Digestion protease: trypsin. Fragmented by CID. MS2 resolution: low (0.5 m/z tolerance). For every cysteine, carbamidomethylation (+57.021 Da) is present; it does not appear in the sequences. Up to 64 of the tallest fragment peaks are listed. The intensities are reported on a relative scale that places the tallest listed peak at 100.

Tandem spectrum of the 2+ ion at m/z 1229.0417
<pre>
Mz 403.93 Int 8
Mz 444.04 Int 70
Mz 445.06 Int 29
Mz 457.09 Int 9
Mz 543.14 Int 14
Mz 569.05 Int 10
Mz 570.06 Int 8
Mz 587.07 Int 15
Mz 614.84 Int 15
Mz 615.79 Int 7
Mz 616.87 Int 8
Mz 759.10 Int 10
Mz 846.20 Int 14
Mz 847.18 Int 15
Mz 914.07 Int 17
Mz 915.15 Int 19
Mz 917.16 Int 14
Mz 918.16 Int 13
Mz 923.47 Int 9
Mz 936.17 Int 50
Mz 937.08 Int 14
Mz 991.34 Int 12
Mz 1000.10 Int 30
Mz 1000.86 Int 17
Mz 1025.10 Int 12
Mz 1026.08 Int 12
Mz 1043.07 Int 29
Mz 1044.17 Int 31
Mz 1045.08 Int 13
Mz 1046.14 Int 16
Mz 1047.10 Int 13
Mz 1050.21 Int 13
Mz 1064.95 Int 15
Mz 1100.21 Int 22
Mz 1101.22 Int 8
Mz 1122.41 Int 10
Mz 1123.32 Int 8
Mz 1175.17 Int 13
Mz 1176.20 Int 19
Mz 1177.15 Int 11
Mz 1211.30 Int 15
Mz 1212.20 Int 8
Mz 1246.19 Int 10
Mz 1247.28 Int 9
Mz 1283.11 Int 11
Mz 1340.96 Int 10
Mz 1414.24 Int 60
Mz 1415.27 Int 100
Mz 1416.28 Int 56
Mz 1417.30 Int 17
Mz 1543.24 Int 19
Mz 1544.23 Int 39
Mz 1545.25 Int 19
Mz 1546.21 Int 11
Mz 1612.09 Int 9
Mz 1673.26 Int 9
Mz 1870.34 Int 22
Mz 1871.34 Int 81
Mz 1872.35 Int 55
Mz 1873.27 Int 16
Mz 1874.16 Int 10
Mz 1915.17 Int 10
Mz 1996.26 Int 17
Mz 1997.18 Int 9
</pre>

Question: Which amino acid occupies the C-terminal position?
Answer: Lysine [K].

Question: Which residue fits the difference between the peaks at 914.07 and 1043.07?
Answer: That is a gap of 129.00, so it matches glutamate (E) (residue mass 129.04).

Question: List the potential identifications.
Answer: EEAEQPTEEPAAEEASSEVPAEK - 99%

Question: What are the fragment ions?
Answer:
444.04,y4
1414.24,y14
936.17,y18^2+
1000.10,y19^2+
1043.07,b9
1543.24,y15
914.07,b8
1046.14,y10
587.07,b5
1211.30,b11
543.14,y5
917.16,y9
846.20,y8
1175.17,y11
1047.10,y10 isotope
1026.08,b9-NH3
1025.10,b9-H2O
1246.19,y12
569.05,b5-H2O
759.10,y7
1247.28,y12 isotope
1212.20,b11 isotope